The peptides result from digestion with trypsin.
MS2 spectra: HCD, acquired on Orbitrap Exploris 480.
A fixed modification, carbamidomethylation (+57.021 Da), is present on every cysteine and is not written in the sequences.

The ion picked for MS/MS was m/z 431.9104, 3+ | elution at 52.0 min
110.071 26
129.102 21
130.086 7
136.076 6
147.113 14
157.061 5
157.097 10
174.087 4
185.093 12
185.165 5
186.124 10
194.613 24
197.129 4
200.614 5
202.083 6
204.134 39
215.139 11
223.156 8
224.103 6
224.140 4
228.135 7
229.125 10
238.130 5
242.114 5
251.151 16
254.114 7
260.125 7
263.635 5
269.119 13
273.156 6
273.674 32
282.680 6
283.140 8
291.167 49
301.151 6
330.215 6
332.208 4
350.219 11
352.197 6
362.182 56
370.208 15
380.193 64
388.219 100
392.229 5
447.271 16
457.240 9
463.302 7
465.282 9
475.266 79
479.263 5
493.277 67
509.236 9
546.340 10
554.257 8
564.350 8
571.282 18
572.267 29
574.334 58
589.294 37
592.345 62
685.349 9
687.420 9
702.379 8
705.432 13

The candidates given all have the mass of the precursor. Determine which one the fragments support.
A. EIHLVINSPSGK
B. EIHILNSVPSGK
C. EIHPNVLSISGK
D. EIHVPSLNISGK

EIHLVINSPSGK, candidate A.

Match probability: 99%
Peaks accounted for: imm(H) (110.071), y1-H2O (129.102), y1-NH3 (130.086), y1 (147.113), internal SP-CO (157.097), internal NS-CO (174.087), internal SP (185.093), y2-H2O (186.124), y4++ (194.613), internal NS (202.083), y2 (204.134), a2 (215.139), internal IH-CO (223.156), internal PSG-H2O (224.103), internal IN (228.135), y5-H2O++ (229.125), y5++ (238.130), internal PSG (242.114), internal IH (251.151), y3-H2O (273.156), y3 (291.167), internal HLV (350.219), a3 (352.197), b3-H2O (362.182), y4-H2O (370.208), b3 (380.193), y4 (388.219), y5-H2O (457.240), internal IHLV (463.302), a4 (465.282), b4-H2O (475.266), b4 (493.277), a5 (564.350), y6-H2O (571.282), y6-NH3 (572.267), b5-H2O (574.334), y6 (589.294), b5 (592.345), y7-NH3 (685.349), b6-H2O (687.420), y7 (702.379), b6 (705.432)